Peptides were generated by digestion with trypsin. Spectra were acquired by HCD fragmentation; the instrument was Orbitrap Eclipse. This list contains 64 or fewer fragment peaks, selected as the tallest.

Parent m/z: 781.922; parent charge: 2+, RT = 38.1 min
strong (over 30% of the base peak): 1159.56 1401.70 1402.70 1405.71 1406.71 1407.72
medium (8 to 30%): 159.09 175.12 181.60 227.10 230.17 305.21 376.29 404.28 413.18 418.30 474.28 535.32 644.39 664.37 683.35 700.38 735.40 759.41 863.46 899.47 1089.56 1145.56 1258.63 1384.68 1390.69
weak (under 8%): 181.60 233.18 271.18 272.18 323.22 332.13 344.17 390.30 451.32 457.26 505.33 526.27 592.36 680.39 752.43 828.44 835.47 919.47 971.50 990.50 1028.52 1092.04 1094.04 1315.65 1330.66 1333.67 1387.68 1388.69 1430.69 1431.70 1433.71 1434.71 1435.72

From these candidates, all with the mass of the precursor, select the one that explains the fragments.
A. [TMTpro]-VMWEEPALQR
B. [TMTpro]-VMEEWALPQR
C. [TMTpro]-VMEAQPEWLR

[TMTpro]-VMEAQPEWLR, candidate C. Ion types: b and y; matched: 6 for A, 8 for B and 13 for C.

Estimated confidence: 0.99
Peak labels:
175.12  y1 +R
474.28  y3 +WL
700.38  y5 +PE
828.44  y6 +Q
899.47  y7 +A
1028.52  y8 +E
1159.56  y9 +M
404.28  b1 +[TMTpro]-V
535.32  b2 +M
664.37  b3 +E
735.40  b4 +A
863.46  b5 +Q
1089.56  b7 +PE
271.18  y2-NH3
457.26  y3-NH3
683.35  y5-NH3
376.29  a1
835.47  a5
332.13  MEA internal
413.18  PEW internal
526.27  PEWL internal
159.09  immonium W
305.21  intact tag